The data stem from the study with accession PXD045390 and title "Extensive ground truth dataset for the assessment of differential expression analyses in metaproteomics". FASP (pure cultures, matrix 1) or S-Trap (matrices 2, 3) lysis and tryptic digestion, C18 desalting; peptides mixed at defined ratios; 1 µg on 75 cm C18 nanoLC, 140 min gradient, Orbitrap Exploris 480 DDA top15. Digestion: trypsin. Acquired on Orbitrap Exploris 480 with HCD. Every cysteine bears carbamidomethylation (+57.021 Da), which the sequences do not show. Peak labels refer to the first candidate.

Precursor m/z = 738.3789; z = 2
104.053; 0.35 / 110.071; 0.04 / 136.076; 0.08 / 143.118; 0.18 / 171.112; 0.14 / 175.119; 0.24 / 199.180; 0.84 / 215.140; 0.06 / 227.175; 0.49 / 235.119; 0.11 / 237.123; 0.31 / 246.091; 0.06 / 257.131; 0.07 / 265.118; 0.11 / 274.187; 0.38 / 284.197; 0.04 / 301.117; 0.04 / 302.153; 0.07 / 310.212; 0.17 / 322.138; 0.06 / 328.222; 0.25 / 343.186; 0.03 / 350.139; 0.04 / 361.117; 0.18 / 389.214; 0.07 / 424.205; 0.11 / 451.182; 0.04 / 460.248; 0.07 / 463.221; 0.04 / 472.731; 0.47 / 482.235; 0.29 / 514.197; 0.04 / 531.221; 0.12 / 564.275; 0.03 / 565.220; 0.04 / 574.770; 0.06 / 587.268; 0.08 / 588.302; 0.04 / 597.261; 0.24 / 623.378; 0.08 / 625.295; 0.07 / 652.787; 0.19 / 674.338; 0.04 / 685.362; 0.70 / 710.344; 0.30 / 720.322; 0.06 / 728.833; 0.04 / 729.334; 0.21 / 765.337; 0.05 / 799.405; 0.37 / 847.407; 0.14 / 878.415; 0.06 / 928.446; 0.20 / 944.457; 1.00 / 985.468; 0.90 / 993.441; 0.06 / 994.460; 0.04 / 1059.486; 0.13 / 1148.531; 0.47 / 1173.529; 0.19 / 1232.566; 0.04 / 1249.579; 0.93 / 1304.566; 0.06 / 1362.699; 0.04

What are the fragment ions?
y1 at 175.119, y2 at 274.187, y3 at 389.214, y4 at 460.248, y6 at 685.362, y6++ at 343.186, y7 at 799.405, y8 at 928.446, y9 at 985.468, y10 at 1148.531, y10++ at 574.770, y11 at 1249.579, y11++ at 625.295, b2 at 227.175, b3 at 328.222, b3-H2O at 310.212, a2 at 199.180, int IT at 215.140, int TY-CO at 237.123, int TY at 265.118, int TYG at 322.138, int TYGE at 451.182, Imm-Y at 136.076

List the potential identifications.
IITYGENPQADVR
Reliability: 0.99
Next best: none
Another precursor seems to contribute: GLMNDPHLDGSYR/2 at m/z 737.84, with b2 at 171.112, b3 at 302.153, y4 at 482.235, b5 at 531.221, y5 at 597.261, y6 at 710.344, b7 at 765.337, y7 at 847.407, b8 at 878.415, y8 at 944.457, b9 at 993.441, y9 at 1059.486, y10 at 1173.529, y11 at 1304.566